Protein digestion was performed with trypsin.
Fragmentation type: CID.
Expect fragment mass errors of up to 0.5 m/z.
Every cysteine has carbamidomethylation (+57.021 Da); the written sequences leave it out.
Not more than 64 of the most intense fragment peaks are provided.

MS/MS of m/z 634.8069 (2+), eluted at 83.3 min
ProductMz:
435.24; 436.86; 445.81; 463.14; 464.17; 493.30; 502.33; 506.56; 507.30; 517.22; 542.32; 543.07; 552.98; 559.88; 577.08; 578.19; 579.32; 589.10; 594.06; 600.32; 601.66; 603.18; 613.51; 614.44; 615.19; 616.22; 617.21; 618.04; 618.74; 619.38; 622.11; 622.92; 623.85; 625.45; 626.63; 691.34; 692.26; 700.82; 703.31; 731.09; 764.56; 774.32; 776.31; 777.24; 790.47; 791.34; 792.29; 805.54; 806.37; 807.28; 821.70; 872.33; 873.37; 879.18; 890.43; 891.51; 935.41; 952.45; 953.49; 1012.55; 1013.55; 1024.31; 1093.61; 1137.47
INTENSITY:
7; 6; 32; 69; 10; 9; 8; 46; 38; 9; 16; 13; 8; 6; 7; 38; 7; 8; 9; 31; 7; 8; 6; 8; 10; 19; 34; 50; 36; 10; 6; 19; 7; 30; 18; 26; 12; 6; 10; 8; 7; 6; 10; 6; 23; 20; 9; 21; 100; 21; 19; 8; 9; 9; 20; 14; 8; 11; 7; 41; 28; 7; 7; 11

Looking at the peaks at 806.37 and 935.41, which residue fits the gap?
Spacing 129.04 -> glutamate (E), residue mass 129.04.

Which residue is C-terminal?
It is leucine or isoleucine (L/I).

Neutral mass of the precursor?
M = (m/z − 1.00728) × 2 = 1267.599 Da.

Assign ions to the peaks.
* 493.30 = y4
* 594.06 = y5
* 691.34 = y6
* 806.37 = y7
* 935.41 = y8
* 463.14 = b4
* 578.19 = b5
* 776.31 = b7
* 1024.31 = b9
* 1137.47 = b10
* 435.24 = a4
* 464.17 = b4 M+1
* 579.32 = b5 M+1
* 692.26 = y6 M+1
* 777.24 = b7 M+1
* 807.28 = y7 M+1

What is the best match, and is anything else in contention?
GYLEDPTTM[+15.9949]LL (near certain)

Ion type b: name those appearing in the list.
b4, b5, b7, b9 and b10.